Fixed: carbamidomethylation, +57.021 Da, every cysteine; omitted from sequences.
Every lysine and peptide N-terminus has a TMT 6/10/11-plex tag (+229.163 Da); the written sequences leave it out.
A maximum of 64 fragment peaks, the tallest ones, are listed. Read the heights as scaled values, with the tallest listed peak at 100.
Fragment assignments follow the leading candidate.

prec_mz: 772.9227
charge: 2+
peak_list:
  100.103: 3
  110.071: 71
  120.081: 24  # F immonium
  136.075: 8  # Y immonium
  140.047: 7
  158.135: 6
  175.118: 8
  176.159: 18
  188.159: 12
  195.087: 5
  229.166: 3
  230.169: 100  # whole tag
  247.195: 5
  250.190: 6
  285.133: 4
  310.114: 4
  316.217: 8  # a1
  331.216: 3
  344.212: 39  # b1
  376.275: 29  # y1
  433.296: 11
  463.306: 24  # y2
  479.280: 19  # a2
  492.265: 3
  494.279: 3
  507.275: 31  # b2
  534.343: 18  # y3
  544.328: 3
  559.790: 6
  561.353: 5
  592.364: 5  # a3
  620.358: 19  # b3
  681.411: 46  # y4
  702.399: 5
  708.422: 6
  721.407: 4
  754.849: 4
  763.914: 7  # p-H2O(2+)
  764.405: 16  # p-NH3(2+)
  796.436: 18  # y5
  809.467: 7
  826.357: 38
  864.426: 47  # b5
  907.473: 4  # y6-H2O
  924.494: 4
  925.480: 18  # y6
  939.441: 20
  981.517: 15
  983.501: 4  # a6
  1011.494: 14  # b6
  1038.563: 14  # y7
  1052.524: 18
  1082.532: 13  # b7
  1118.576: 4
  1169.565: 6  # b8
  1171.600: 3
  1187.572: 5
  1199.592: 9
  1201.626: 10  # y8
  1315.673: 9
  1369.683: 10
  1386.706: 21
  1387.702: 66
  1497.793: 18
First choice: NYLEDFASK (0.99)
Calculated monoisotopic mass: 1543.8288 Da
Matched intensity: 55%
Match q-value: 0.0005
Residues whose order the peaks leave open: none

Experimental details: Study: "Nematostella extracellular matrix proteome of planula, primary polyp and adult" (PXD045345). organism=Nematostella vectensis. Conditions of this sample: material: decellularized mesoglea (extracellular matrix). The peptides come from proteins digested with trypsin. The spectra were recorded on Q Exactive.